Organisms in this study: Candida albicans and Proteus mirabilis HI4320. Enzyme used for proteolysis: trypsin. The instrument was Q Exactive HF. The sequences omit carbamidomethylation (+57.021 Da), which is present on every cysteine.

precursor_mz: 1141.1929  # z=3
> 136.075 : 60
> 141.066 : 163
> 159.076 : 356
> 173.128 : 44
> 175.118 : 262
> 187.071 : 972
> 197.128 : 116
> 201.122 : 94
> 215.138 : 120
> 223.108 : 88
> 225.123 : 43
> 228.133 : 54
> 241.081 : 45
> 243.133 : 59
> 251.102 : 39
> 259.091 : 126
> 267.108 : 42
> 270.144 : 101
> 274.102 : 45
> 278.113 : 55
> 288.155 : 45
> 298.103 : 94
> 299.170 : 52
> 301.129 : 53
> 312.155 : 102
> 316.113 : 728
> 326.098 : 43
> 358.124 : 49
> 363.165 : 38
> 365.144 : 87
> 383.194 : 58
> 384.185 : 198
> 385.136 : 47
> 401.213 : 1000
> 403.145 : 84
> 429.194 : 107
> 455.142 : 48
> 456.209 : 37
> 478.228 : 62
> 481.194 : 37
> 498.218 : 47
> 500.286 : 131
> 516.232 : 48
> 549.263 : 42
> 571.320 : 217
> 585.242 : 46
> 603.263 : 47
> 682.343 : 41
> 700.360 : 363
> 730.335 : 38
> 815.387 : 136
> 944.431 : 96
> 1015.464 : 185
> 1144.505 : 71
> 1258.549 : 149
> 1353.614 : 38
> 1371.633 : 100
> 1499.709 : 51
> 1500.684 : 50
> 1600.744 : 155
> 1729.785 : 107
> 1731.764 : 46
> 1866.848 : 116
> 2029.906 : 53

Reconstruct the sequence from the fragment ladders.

The precursor at m/z 1141.1929 with charge 3+ has a neutral mass of 3420.557 Da.

Start at 19.018 (water plus a proton) and follow the y series from the C-terminus:
y1 175.118: +156.100 = R
y3 401.213: +226.095 = maybe E + P; order not shown
y4 500.286: +99.073 = V
y5 571.320: +71.034 = A
y6 700.360: +129.040 = E
y7 815.387: +115.027 = D
y8 944.431: +129.044 = E
y9 1015.464: +71.033 = A
y10 1144.505: +129.041 = E
y11 1258.549: +114.044 = N
y12 1371.633: +113.084 = L/I
y13 1499.709: +128.076 = Q
y14 1600.744: +101.035 = T
y15 1729.785: +129.041 = E
y16 1866.848: +137.063 = H
y17 2029.906: +163.058 = Y
Spacing between the final y ion and MH+: 1391.66 = a stretch of undetermined residues

b ions: N-terminus first, starting mass one proton (1.007):
b(n) 187.071: +186.064 = maybe W, or A + D, or E + G; order not shown
b(n) 316.113: +129.042 = E
b(n) 429.194: +113.081 = L/I
b(n) 516.232: +87.038 = S
b(n) 603.263: +87.031 = S

Joining the ladders at b 603.263 and y 2029.906: 789.40 = a stretch of undetermined residues

Combined: {186.064}ELSS{789.40}YHETQLNEAEDEAV{226.095}R. These steps give only the mass of each gap. Each L may be isoleucine.

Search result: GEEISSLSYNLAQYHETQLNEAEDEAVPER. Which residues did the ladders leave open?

GE accounts for the 186.064 gap (calc. 186.064).
LSYNLAQ accounts for the 789.40 gap (calc. 789.402).
PE accounts for the 226.095 gap (calc. 226.095).
Calculated mass 3420.559 Da; observed 3420.557 Da.

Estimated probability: 99%
Annotation:
y3: 401.21
b2: 187.07
b3: 316.11
y6: 700.36
a2: 159.08
y1: 175.12
y5: 571.32
y3-NH3: 384.19
y9: 1015.46
y14: 1600.74
y11: 1258.55
y7: 815.39
y4: 500.29
int(EE): 259.09
int(EI-CO): 215.14
y16: 1866.85
int(VP): 197.13
b4: 429.19
y15: 1729.79
int(ISS-H2O): 270.14
y12: 1371.63
y8: 944.43
b3-H2O: 298.10
int(IS): 201.12
int(SY-CO): 223.11
int(SYN): 365.14
y10: 1144.51
int(LSYN): 478.23
imm(Y): 136.08
int(EI): 243.13
int(YN): 278.11
int(NL): 228.13
y17: 2029.91
int(YH): 301.13
int(NLA): 299.17
y13: 1499.71
b5: 516.23
b5-H2O: 498.22
b6: 603.26
int(ISS): 288.16
int(EE-H2O): 241.08
int(IS-CO): 173.13
int(EI-H2O): 225.12
int(HE): 267.11
y6-H2O: 682.34
int(SY): 251.10
y23++: 1353.61
int(AQY): 363.17